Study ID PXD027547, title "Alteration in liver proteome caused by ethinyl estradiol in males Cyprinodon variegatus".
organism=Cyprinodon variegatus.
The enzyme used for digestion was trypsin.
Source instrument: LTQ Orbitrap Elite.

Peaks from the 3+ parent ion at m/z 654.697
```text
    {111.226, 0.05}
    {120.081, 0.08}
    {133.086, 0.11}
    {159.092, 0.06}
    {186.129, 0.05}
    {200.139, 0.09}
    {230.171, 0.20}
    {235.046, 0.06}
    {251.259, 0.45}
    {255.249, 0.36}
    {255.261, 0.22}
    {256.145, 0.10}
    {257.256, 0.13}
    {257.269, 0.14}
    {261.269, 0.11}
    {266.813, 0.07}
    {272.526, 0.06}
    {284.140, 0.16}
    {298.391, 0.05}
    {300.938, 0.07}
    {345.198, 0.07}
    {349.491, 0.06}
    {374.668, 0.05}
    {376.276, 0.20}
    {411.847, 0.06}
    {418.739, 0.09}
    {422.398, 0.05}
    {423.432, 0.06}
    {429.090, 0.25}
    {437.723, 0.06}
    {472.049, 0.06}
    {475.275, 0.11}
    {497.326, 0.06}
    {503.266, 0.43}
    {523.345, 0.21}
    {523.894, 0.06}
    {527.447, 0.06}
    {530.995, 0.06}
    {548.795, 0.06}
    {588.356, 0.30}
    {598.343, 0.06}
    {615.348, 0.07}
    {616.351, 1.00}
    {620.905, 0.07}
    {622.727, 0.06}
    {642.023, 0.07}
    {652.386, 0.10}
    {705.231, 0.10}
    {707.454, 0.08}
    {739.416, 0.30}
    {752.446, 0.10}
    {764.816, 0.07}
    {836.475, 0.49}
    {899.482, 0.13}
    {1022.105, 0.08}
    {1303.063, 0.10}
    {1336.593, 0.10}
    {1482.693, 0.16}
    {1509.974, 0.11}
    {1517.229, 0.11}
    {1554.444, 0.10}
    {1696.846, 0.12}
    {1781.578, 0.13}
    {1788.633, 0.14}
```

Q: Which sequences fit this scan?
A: (tmt)-DGTLPWNLPSEFK(tmt)
Certainty: 0.99

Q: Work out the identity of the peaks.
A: 376.276 [y1] | 523.345 [y2] | 652.386 [y3] | 739.416 [y4] | 836.475 [y5] | 418.739 [y5^2+] | 345.198 [b1] | 503.266 [b3] | 616.351 [b4] | 899.482 [b6] | 598.343 [b4-H2O] | 588.356 [a4] | 120.081 [imm. F] | 159.092 [imm. W] | 230.171 [whole tag]